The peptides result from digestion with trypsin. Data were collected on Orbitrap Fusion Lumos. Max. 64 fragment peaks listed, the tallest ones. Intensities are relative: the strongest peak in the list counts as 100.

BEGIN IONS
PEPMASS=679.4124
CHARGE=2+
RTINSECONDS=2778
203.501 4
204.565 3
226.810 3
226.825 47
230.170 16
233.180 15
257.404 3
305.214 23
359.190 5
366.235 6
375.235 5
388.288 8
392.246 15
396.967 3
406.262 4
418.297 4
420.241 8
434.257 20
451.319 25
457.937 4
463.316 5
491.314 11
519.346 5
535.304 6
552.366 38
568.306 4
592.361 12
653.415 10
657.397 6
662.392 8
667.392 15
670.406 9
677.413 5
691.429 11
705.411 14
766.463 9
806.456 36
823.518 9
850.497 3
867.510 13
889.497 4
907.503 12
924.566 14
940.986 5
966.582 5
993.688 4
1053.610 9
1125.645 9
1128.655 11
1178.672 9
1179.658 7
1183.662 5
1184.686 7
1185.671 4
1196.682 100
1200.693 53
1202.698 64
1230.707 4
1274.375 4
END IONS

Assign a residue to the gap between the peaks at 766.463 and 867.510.
A difference of 101.047 is observed; it matches threonine (T), residue mass 101.048.

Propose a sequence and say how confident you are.
(+304.21)-SVTVDTK(+304.21)
Confidence: almost certain, 99%

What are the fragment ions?
305.21 [cleaved tag]; 392.25 [b(1)]; 434.26 [y(5)^2]; 451.32 [y(1)]; 463.32 [a(2)]; 491.31 [b(2)]; 552.37 [y(2)]; 592.36 [b(3)]; 667.39 [y(3)]; 670.41 [prec-18^2]; 691.43 [b(4)]; 766.46 [y(4)]; 806.46 [b(5)]; 867.51 [y(5)]; 889.50 [b(6)-18]; 907.50 [b(6)]; 966.58 [y(6)]

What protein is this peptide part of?
Phage related tail fibre protein (Bd2565, Q6MK48), residues 660 to 666.

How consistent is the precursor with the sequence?
The theoretical value, m/z 679.4128, yields a relative error of -0.5 ppm.